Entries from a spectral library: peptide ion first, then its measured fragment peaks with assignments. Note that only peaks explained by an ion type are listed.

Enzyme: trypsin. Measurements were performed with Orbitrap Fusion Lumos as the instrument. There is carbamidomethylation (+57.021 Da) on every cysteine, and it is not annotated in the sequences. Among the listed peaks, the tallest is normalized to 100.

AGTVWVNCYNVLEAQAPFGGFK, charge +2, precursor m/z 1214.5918
1. 1814.846: 6 y16
2. 1164.600: 25 y11
3. 1051.512: 17 y10
4. 922.469: 25 y9
5. 851.430: 12 y8
6. 834.411: 16 y8-NH3
7. 723.382: 48 y7
8. 652.342: 100 y6
9. 614.325: 11 b6
10. 555.290: 7 y5
11. 515.262: 11 b5
12. 506.237: 6 internal PFGGF
13. 497.246: 10 b5-H2O
14. 487.264: 6 a5
15. 438.141: 6 internal NCY
16. 408.223: 18 y4
17. 351.203: 6 y3
18. 311.171: 14 b4-H2O
19. 286.155: 12 internal VW
20. 275.081: 6 internal NC
21. 230.113: 13 b3
22. 212.103: 12 b3-H2O
23. 159.091: 11 Imm-W
Match confidence: 99%

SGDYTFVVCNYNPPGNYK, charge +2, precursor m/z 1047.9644
1. 1424.651: 4 y12
2. 1325.594: 9 y11
3. 1226.516: 7 y10
4. 952.447: 3 y8
5. 789.385: 9 y7
6. 772.359: 4 y7-NH3
7. 752.323: 4 b7-H2O
8. 675.342: 100 y6
9. 671.266: 4 b6
10. 658.321: 12 y6-NH3
11. 653.255: 8 b6-H2O
12. 578.291: 21 y5
13. 561.264: 3 y5-NH3
14. 529.239: 7 internal PPGNY
15. 524.198: 4 b5
16. 506.189: 4 b5-H2O
17. 481.238: 4 y4
18. 438.145: 3 internal CNY
19. 432.188: 2 internal PGNY
20. 366.177: 6 internal NPPG
21. 348.191: 3 internal TFV
22. 310.175: 3 y2
23. 275.080: 2 internal CN
24. 269.124: 3 internal PGN
25. 260.088: 10 b3
26. 249.123: 4 internal TF
Match confidence: 99%

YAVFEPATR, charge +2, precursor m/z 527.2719
1. 890.473: 30 y8
2. 819.439: 67 y7
3. 720.368: 100 y6
4. 703.346: 2 y6-NH3
5. 702.358: 2 y6-H2O
6. 573.298: 31 y5
7. 555.289: 5 y5-H2O
8. 444.257: 78 y4
9. 427.231: 14 y4-NH3
10. 426.246: 1 y4-H2O
11. 376.187: 2 internal VFE
12. 347.205: 2 y3
13. 334.177: 7 b3
14. 330.178: 1 y3-NH3
15. 277.119: 5 internal FE
16. 276.167: 1 y2
17. 270.145: 2 internal PAT
18. 259.140: 3 y2-NH3
19. 249.124: 2 internal FE-CO
20. 247.144: 6 internal VF
21. 235.108: 53 b2
22. 219.149: 10 internal VF-CO
23. 207.113: 40 a2
24. 175.119: 7 y1
25. 171.113: 1 internal AV
26. 169.097: 1 internal PA
27. 143.118: 2 internal AV-CO
28. 136.076: 37 Imm-Y
29. 120.081: 5 Imm-F
Match confidence: 99%

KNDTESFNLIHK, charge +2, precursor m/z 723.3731
1. 1317.653: 59 y11
2. 1299.630: 27 b11
3. 1203.608: 30 y10
4. 1162.584: 37 b10
5. 1145.559: 9 b10-NH3
6. 1088.578: 24 y9
7. 1049.497: 40 b9
8. 1032.470: 19 b9-NH3
9. 1021.501: 15 a9
10. 987.525: 13 y8
11. 936.411: 45 b8
12. 919.386: 15 b8-NH3
13. 858.488: 19 y7
14. 822.368: 11 b7
15. 624.385: 8 y5
16. 588.266: 9 b5
17. 510.341: 8 y4
18. 462.237: 12 internal SFNL
19. 397.256: 20 y3
20. 358.173: 14 b3
21. 349.151: 10 internal SFN
22. 284.172: 100 y2
23. 266.161: 60 y2-H2O
24. 251.150: 15 internal IH
25. 243.145: 8 b2
26. 226.119: 12 b2-NH3
27. 147.112: 15 y1
Match confidence: 99%